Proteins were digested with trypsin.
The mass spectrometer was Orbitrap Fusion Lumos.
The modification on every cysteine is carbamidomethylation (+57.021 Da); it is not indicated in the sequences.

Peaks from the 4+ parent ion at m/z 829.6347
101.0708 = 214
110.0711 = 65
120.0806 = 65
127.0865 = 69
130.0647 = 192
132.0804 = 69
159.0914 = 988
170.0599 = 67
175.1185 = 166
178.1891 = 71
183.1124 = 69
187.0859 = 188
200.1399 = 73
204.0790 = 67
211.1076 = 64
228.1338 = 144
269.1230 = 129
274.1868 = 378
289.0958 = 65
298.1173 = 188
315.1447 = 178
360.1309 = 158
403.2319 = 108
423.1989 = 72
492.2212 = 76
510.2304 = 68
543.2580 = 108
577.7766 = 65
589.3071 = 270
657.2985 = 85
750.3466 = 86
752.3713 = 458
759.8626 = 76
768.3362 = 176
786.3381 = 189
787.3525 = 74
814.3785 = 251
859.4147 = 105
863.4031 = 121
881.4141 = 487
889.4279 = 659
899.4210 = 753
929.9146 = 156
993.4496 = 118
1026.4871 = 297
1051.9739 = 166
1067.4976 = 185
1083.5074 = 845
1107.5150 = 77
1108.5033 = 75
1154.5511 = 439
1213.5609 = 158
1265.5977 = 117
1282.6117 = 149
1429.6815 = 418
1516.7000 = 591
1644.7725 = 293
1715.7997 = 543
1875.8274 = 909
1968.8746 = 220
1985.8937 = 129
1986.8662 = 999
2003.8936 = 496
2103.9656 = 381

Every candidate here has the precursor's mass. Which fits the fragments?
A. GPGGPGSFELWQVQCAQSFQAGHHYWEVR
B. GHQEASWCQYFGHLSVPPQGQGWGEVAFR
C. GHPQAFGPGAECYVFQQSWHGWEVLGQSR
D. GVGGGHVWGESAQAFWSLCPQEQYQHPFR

Option A. Matched b and y ions stand at 26 for A, 1 for B, 1 for C and 3 for D.

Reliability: fairly high
Assigned peaks:
ion	m/z
y1	175.1185
y2	274.1868
y3	403.2319
y4	589.3071
y5	752.3713
y6	889.4279
y7	1026.4871
y8	1083.5074
y9	1154.5511
y9²⁺	577.7766
y10	1282.6117
y11	1429.6815
y12	1516.7000
y13	1644.7725
y14	1715.7997
y15	1875.8274
y16	2003.8936
y17²⁺	1051.9739
y20²⁺	1265.5977
b4	269.1230
b6	423.1989
b7	510.2304
b8	657.2985
b9	786.3381
b10	899.4210
b12	1213.5609
y12-NH3²⁺	750.3466
y13-NH3²⁺	814.3785
y15-NH3²⁺	929.9146
y16-H2O	1985.8937
y16-NH3	1986.8662
y16-H2O²⁺	993.4496
b7-H2O	492.2212
b9-H2O	768.3362
b10-H2O	881.4141
b11-H2O	1067.4976
a2	127.0865
internal QV-CO	200.1399
internal QV	228.1338
internal QC	289.0958
internal WQ	315.1447
internal QCA	360.1309
imm. Q	101.0708
imm. H	110.0711
imm. F	120.0806
imm. W	159.0914